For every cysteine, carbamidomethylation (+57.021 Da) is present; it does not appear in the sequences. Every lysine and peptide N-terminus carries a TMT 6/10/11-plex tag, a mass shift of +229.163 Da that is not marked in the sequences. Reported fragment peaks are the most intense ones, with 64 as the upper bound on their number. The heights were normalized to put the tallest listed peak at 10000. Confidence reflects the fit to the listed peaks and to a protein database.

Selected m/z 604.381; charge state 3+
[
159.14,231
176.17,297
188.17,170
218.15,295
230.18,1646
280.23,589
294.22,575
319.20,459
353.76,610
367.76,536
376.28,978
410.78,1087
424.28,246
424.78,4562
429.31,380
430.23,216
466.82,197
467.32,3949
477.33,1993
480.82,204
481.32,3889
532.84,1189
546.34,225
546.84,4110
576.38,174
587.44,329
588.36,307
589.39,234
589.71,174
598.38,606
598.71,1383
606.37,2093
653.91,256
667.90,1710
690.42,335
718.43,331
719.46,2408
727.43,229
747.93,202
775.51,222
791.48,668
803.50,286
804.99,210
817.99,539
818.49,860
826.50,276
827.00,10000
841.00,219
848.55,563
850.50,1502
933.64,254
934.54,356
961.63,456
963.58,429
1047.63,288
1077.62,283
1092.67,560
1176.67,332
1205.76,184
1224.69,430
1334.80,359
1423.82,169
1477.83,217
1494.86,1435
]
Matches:
1. KFNLMLETK (0.99)
Modifications: only the fixed ones
Molecular formula: C75[13C]12H146N15[15N]3O20S
Calculated mass: 1810.0995 Da
Cleavages seen: 8 of 8
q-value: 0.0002
Protein: Dihydrolipoyl dehydrogenase (lpdA, P0A9P2)
Position in protein: 229-237
Protein's organism: Escherichia coli
Measured neutral mass: 1810.121 Da
Fragment ions: {"b3++": 424.78, "b5++": 546.84, "b4++": 481.32, "y4+": 719.46, "y3+": 606.37, "y2+": 477.33, "b7++": 667.90, "y5+": 850.50, "precursor-NH3+++": 598.71, "y1+": 376.28, "precursor-H2O+++": 598.38, "b1++": 294.22, "b3+": 848.55, "b5+": 1092.67, "b2++": 367.76, "b4+": 961.63, "y8+": 1224.69, "y6+": 963.58, "b7+": 1334.80, "b8++": 718.43, "b1+": 587.44, "y3-H2O+": 588.36, "y7+": 1077.62, "a4+": 933.64, "b6+": 1205.76}

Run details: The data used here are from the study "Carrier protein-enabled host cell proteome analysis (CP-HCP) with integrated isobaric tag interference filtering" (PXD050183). organism=Escherichia coli. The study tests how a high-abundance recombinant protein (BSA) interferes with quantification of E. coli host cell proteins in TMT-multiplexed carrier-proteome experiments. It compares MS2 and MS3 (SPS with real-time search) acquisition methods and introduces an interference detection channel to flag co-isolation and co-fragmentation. Recorded for this sample: strain: DH5-alpha; material: cell lysate digest; medium: LB broth. The proteins underwent trypsin digestion. Instrument used: Orbitrap Fusion. Fragmentation used: HCD.